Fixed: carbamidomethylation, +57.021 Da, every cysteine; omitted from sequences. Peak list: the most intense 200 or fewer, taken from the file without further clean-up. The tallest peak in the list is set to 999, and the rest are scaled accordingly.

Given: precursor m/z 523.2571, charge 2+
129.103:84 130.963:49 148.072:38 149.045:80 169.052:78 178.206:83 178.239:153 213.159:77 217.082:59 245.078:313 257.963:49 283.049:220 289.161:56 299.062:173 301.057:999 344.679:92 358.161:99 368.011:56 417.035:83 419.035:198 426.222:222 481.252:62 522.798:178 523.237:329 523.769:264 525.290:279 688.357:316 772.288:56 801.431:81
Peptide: DELYVHGGR (99%)
Modifications: none | Mass error: +0.8 ppm | Explained intensity: 31% | Cleavages seen: 5 of 8 | Precursor neutral mass: 1044.500 Da | Residues whose order the peaks leave open: D1-E2, G7-R9
Fragment annotation: 217.082: a2 | 245.078: b2 | 289.161: y3 | 344.679: y6(2+) | 358.161: b3 | 426.222: y4 | 525.290: y5 | 688.357: y6 | 801.431: y7

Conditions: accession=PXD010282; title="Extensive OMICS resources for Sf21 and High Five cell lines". Species in the dataset: Spodoptera frugiperda and Trichoplusia ni. Conditions of this sample: strain: High Five; material: cells; extract: tryptic peptides, high pH reversed-phase prefractionated; method: MaxQuant Andromeda peak list, HCD FTMS. The digesting enzyme was trypsin. The software merged each recognised isotope cluster into one peak at charge 1.